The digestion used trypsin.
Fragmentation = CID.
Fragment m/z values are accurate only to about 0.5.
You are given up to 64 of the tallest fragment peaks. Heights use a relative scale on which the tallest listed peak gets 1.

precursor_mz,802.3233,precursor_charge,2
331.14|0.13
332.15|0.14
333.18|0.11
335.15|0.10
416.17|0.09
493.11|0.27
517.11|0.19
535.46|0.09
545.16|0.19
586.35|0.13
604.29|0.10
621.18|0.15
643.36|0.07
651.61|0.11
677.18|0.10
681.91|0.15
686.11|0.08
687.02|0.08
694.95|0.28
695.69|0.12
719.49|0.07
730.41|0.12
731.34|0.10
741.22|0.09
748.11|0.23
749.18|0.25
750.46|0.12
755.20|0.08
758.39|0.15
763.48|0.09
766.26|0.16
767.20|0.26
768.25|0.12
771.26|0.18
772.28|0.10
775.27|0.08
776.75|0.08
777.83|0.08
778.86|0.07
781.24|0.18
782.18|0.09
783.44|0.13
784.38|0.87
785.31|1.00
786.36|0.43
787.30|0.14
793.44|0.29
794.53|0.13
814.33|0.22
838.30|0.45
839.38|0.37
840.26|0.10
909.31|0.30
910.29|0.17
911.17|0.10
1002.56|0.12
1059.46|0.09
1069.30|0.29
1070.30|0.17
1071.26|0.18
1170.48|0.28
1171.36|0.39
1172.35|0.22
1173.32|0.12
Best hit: SGASMTC(+57.02)AGC(+57.02)QGTGMK
Probability correct: 99%
Mods: carbamidomethylation on C7 and carbamidomethylation on C10; Error: +3.9 ppm; Matched intensity: 30%; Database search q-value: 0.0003; Neutral mass: 1602.632 Da; Residues the ladder does not order: S1-G2, A3-M5, G12-T13, G14-K16
Fragment matches: 335.15 = y3, 493.11 = y5, 621.18 = y6, 781.24 = y7, 838.30 = y8, 909.31 = y9, 1069.30 = y10, 1170.48 = y11, 730.41 = y14++, 766.26 = b8, 416.17 = b5-H2O, 517.11 = b6-H2O, 677.18 = b7-H2O, 748.11 = b8-H2O, 793.44 = p-H2O++, 782.18 = y7 M+1, 910.29 = y9 M+1, 1070.30 = y10 M+1